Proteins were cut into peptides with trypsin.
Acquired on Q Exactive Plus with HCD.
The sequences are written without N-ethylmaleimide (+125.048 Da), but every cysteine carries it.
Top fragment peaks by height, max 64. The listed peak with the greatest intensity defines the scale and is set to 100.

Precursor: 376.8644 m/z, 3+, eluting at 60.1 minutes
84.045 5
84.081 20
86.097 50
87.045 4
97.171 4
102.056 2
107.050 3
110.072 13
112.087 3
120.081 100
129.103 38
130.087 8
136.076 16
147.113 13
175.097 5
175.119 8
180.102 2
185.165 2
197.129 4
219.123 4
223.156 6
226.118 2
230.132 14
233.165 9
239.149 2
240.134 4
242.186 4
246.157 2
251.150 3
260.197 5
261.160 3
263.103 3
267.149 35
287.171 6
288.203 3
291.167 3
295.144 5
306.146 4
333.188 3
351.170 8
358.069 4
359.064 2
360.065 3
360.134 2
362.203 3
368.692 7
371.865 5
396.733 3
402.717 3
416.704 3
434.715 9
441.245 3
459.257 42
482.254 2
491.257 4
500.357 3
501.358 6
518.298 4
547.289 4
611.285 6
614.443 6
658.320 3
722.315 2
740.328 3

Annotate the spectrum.
120.081 [imm(F)], 86.097 [imm(L/I)], 459.257 [y8-CH4SO^2+], 129.103 [y1-H2O], 84.081 [imm(K-NH3)], 136.076 [imm(Y)], 147.113 [y1], 434.715 [y7^2+], 233.165 [a2], 351.170 [y3], 130.087 [y1-NH3], 611.285 [y5], 287.171 [y3-CH4SO], 84.045 [imm(E-H2O)], 242.186 [internal LK], 491.257 [y8^2+], 306.146 [y5^2+], 547.289 [y5-CH4SO], 518.298 [b4], 402.717 [y7-CH4SO^2+], 261.160 [b2], 740.328 [y6], 722.315 [y6-H2O], 102.056 [imm(E)], 482.254 [y8-H2O^2+]

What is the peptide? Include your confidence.
FLKEPYGM[Oxidation]K
Conf.: 99%
Could also be: none in contention

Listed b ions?
b2 and b4.